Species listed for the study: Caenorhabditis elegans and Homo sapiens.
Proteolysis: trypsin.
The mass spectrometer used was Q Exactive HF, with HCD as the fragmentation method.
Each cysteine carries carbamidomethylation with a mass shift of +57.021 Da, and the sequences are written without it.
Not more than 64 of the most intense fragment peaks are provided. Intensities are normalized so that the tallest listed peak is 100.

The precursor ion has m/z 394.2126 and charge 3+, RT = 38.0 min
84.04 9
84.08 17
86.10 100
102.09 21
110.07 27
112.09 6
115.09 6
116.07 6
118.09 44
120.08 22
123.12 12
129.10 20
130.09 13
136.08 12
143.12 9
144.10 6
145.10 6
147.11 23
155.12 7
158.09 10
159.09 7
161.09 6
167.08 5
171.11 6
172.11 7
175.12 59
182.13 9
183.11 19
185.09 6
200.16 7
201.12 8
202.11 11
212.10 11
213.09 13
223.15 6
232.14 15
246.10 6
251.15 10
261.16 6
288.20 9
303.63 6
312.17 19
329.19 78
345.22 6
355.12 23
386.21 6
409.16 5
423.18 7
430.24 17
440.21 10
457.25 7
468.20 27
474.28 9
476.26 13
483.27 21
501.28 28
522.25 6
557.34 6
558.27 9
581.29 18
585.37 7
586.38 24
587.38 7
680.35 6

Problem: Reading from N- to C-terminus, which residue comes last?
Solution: Arginine, R.

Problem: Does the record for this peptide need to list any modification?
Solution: No.

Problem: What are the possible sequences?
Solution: GCHLLVATPGR
Chance of being right: 0.99
Other candidates: none close

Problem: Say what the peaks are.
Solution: imm. L/I (86.10), imm. H (110.07), imm. R-17 (112.09), VA-28 internal (143.12), y1-17 (158.09), VA internal (171.11), y1 (175.12), HL-28 internal (223.15), y2 (232.14), HL internal (251.15), y3-17 (312.17), y3 (329.19), b3 (355.12), y4 (430.24), a4 (440.21), b4 (468.20), y5-18 (483.27), y5 (501.28), b5 (581.29), b6 (680.35)

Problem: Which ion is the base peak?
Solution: m/z: 86.10 | Ion: imm. L/I | Description: the immonium ion of leucine or isoleucine

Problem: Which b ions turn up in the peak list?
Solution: b3, b4, b5 and b6.

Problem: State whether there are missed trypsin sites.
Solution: The peptide contains none.